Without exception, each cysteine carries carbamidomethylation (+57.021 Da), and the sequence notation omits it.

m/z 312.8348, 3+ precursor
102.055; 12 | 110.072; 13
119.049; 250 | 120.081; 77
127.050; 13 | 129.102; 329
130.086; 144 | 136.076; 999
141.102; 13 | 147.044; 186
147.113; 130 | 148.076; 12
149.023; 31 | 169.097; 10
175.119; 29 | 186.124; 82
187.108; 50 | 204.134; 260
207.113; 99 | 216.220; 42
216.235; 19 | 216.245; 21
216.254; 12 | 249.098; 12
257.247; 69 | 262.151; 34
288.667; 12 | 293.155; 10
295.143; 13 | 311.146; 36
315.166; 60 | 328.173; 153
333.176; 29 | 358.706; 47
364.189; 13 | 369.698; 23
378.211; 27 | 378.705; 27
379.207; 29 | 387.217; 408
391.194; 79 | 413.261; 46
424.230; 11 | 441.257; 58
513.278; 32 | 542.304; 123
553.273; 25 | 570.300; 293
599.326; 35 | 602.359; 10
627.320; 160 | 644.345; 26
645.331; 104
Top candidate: YGNRIEGK, 0.99
Formula: C40H65N13O13 | Error: +0.1 ppm | Measured neutral mass: 935.483 Da
Annotation: 102.055 [E immonium], 129.102 [y_1-18], 130.086 [y_1-17], 136.076 [Y immonium], 147.113 [y_1], 186.124 [y_2-18], 187.108 [y_2-17], 204.134 [y_2], 315.166 [y_3-18], 328.173 [int. GNR], 333.176 [y_3], 358.706 [y_6^2], 378.211 [y_7-18^2], 378.705 [y_7-17^2], 387.217 [y_7^2], 441.257 [int. GNRI], 513.278 [int. NRIE], 602.359 [y_5]

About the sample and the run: The sample originates from Nautilia sp. PV-1. Sample details: strain: PV-1; material: cells; genome: NZ_CP026530. Proteolytic enzyme: trypsin. Tandem mass spectra were obtained on Q Exactive HF.